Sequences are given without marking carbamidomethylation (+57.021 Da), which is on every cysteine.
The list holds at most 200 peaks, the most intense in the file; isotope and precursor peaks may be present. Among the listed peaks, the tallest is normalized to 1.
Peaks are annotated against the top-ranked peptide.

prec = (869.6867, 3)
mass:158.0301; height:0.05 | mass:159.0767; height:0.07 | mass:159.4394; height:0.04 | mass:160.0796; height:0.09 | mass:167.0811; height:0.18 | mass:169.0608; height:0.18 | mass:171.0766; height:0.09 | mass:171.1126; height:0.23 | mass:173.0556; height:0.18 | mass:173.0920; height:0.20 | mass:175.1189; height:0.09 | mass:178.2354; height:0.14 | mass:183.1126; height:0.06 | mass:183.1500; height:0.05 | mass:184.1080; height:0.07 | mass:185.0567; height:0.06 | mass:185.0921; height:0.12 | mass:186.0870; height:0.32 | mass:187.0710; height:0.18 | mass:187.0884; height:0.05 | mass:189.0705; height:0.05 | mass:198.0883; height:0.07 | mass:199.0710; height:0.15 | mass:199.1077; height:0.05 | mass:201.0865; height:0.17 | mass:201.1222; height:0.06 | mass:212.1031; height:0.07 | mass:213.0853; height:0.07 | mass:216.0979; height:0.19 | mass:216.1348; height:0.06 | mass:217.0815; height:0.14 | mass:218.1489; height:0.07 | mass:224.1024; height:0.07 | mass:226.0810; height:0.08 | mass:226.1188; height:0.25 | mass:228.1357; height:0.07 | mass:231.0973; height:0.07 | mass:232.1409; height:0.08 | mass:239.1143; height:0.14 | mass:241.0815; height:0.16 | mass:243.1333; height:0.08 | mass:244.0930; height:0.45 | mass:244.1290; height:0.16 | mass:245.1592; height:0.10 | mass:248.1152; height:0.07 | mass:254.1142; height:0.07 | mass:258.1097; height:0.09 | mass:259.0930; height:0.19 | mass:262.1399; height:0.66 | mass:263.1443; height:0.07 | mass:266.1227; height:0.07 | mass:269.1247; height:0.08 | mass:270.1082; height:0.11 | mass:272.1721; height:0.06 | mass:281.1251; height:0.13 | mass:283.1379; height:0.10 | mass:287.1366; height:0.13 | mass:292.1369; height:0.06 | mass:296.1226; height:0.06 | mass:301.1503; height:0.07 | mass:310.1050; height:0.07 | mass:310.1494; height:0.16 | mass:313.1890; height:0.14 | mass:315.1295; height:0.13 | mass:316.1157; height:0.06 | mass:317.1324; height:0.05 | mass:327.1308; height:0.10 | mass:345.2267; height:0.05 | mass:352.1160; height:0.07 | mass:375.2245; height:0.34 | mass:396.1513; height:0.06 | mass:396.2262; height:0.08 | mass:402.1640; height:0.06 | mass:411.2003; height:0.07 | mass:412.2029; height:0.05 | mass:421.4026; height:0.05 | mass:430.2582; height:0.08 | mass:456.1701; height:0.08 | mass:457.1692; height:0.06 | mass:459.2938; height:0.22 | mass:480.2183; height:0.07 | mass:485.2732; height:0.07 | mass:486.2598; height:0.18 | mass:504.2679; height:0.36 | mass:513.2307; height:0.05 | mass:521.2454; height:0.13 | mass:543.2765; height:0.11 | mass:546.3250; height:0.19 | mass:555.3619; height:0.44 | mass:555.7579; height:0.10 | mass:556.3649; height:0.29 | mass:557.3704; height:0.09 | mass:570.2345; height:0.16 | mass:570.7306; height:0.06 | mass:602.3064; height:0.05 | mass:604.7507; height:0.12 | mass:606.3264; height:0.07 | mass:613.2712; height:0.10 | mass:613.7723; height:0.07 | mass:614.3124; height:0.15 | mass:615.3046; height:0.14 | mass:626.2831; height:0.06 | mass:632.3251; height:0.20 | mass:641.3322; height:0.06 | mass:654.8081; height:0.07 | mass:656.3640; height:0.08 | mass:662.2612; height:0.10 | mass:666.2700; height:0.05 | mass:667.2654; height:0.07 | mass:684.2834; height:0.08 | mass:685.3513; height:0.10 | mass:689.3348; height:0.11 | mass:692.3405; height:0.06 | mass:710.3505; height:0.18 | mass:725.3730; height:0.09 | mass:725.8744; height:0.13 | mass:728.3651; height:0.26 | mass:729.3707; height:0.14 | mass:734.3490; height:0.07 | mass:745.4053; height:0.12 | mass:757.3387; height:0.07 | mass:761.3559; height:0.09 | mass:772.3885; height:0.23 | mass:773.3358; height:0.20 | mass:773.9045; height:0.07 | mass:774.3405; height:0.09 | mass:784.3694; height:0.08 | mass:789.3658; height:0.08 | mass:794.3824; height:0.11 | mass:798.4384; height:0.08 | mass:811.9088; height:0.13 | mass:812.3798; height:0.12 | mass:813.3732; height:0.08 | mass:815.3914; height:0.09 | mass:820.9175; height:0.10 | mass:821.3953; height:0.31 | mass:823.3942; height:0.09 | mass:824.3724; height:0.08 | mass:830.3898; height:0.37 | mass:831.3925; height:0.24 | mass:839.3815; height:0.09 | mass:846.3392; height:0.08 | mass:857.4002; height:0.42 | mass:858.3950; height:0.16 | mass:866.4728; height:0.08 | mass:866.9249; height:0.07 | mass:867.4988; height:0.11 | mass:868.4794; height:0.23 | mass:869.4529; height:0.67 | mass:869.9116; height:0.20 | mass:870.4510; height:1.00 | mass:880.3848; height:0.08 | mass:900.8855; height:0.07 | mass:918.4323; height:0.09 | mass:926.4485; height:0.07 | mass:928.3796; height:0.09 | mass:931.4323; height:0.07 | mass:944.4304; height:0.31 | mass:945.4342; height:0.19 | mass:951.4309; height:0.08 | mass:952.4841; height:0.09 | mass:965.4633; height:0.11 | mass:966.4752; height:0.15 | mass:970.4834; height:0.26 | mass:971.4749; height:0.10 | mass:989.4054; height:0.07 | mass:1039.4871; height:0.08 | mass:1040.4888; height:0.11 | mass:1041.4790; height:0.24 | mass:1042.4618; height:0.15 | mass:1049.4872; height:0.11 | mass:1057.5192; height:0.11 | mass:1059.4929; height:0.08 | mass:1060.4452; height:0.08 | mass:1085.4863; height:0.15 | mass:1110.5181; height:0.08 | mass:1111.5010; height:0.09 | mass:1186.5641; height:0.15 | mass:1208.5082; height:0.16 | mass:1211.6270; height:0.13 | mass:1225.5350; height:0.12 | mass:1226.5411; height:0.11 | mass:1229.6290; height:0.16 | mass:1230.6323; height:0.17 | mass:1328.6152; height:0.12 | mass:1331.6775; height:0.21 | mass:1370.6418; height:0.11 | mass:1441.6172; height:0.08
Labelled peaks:
- y2, 262.1399
- y3, 375.2245
- y4, 504.2679
- y5, 632.3251
- y9++, 570.2345
- b2, 173.0556
- b3, 244.0930
- b4, 315.1295
- b8, 728.3651
- b9, 857.4002
- b10, 970.4834
- b11, 1057.5192
- b12, 1186.5641
- y2-H2O, 244.1290
- y4-H2O, 486.2598
- y5-H2O, 614.3124
- y5-NH3, 615.3046
- y7-H3PO4, 830.3898
- y7-NH3++, 456.1701
- y8-H3PO4, 944.4304
- y9-H3PO4, 1041.4790
- y9-H3PO4++, 521.2454
- y10-H3PO4++, 604.7507
- y11-H3PO4++, 662.2612
- b3-H2O, 226.0810
- b8-H2O, 710.3505
- b9-H2O, 839.3815
- b11-NH3, 1040.4888
- a3, 216.0979
- a4, 287.1366
- int(DAA), 258.1097
- int(GDK), 301.1503
- y2 isotope, 263.1443
- b8 isotope, 729.3707
- y7-H3PO4 isotope, 831.3925
- y8-H3PO4 isotope, 945.4342
Matches: {"GDAAGDKLELSEDS[+79.9663]PNS[+79.9663]EQELDK": "99%"}
Theoretical neutral mass: 2606.0310 Da
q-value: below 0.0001
Observed mass: 2606.038 Da
Order not fixed by the main ion series: G1-D2, G5-L8, D13-S14, P15-E18, D22-K23

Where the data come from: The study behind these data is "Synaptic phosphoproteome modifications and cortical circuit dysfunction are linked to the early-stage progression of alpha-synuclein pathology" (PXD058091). The sample derives from Mus musculus. Sample conditions: strain: C57; material: sensorimotor cortex homogenate; treatment: alpha-synuclein preformed fibrils; time: 3 months post-injection; extract: phosphopeptide enrichment (PolyMAC). Proteins were digested with trypsin. Spectra from Orbitrap Fusion Lumos, fragmentation method HCD.